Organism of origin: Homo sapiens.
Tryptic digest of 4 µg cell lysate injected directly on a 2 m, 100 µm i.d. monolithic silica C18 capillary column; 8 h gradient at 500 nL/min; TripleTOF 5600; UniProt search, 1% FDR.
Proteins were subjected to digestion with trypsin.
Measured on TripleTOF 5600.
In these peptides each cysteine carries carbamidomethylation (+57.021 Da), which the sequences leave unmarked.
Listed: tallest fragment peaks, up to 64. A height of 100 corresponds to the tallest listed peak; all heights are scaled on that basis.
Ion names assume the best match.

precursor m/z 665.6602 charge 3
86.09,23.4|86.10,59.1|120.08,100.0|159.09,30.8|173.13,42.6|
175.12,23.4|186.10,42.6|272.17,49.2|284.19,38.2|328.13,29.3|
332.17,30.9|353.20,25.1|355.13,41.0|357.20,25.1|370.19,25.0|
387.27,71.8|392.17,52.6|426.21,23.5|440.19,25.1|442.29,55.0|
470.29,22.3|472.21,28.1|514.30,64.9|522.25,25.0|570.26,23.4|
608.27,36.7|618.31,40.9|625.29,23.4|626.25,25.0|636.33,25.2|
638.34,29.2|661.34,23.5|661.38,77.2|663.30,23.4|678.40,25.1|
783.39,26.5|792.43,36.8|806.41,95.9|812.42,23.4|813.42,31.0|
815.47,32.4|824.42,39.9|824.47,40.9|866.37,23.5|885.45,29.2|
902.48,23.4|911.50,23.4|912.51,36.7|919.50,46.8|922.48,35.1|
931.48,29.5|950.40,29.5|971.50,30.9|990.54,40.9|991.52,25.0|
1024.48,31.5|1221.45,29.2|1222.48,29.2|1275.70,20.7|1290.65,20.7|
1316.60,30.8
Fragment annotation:
immonium F 120.08
a2 173.13
y1 175.12
y2 272.17
y4 514.30
b6-18 661.34
y5 661.38
y6-18 806.41
y6 824.42
y7 971.50
b9 1024.48
y10 1316.60
Peptide matches:
1. SLSPFFSEEFYFEIPR	0.90
Modifications: none
Formula: C97H131N19O27
Theoretical neutral mass: 1993.9462 Da
Mass error: +6.3 ppm
Matched intensity: 28%
Backbone bonds with an ion: 7 of 15
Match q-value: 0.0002
From protein: Ras GTPase-activating protein 2 (RASA2, Q15283)
Organism: Homo sapiens
Measured neutral mass: 1993.959 Da
Stretches of unproven order: S1-F6, S7-E9, E13-I14